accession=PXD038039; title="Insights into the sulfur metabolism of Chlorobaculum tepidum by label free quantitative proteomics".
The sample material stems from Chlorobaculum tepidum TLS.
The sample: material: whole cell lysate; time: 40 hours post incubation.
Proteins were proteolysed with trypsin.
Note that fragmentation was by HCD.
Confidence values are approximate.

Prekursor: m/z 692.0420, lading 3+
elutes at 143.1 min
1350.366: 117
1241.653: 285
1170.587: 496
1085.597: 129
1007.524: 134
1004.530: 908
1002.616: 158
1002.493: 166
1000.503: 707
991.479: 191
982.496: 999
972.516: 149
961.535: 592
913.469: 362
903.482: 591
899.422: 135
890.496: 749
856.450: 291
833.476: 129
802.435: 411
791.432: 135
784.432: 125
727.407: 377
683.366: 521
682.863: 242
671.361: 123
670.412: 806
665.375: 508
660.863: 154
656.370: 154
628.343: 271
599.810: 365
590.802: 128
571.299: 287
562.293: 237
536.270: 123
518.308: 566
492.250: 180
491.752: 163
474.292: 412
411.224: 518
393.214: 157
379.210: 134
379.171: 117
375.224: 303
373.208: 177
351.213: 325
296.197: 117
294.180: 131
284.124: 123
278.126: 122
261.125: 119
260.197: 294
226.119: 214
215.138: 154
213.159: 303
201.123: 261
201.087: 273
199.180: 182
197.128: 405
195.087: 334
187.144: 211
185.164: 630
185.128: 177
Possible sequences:
#1 GLRESIAEGSLAGYPVVDLK, 99%
PTMs: none | Share of listed intensity explained: 39% | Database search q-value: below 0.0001 | From protein: Elongation factor G (fusA-2, Q8KG26) | Species: Chlorobaculum tepidum | Observed mass: 2073.104 Da | Order taken from the database: G1-I6, P15-V16, L19-K20
Peaks accounted for: 260.197 = y2, 375.224 = y3, 474.292 = y4, 670.412 = y6, 833.476 = y7, 890.496 = y8, 961.535 = y9, 656.370 = b6, 727.407 = b7, 856.450 = b8, 913.469 = b9, 1000.503 = b10, 1241.653 = b13, 982.496 = b10-H2O, 491.752 = b10-H2O 2+, 972.516 = a10, 296.197 = internal PVV, 411.224 = internal PVVD, 492.250 = b10-H2O 2+ 13C